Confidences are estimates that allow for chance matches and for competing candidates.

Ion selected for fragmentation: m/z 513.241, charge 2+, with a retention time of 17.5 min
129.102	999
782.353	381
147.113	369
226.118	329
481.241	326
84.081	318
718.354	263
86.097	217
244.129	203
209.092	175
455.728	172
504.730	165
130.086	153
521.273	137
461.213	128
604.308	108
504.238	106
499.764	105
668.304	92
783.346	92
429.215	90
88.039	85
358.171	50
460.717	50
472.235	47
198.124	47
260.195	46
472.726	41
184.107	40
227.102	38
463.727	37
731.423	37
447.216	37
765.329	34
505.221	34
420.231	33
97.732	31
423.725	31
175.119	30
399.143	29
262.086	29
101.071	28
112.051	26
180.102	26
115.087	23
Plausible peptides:
1. DKNM[+15.9949]TC[+57.0215]IK [99%]
Modifications: oxidation on M4 and carbamidomethylation on C6 | Molecular formula: C40H72N12O15S2 | Backbone bonds with an ion: 7 of 7 | Source protein: DNA topoisomerase 2-beta (TOP2B, Q02880) | Neutral mass: 1024.467 Da | Stretches of unproven order: none
Explained peaks: 84.08 [K-NH3 immonium], 86.10 [L/I immonium], 88.04 [a1+], 129.10 [y1-H2O+], 130.09 [y1-NH3+], 147.11 [y1+], 226.12 [b2-H2O+], 227.10 [b2-NH3+], 244.13 [b2+], 260.20 [y2+], 262.09 [int NM[+15.9949]], 358.17 [b3+], 420.23 [y3+], 423.73 [y7-CH4SO++], 447.22 [y7-NH3++], 455.73 [y7++], 481.24 [prec-CH4SO++], 504.24 [prec-H2O++], 504.73 [prec-NH3++], 521.27 [y4+], 604.31 [y5-CH4SO+], 668.30 [y5+], 718.35 [y6-CH4SO+], 765.33 [y6-NH3+], 782.35 [y6+]

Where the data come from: The sample derives from Homo sapiens. Conditions of this sample: strain: M9-ENL1; material: cell lysate; extract: neutravidin pull-down with biotinylated micheliolide probe. Digestion protease: trypsin. MS instrument: Q Exactive Plus | fragmentation: HCD.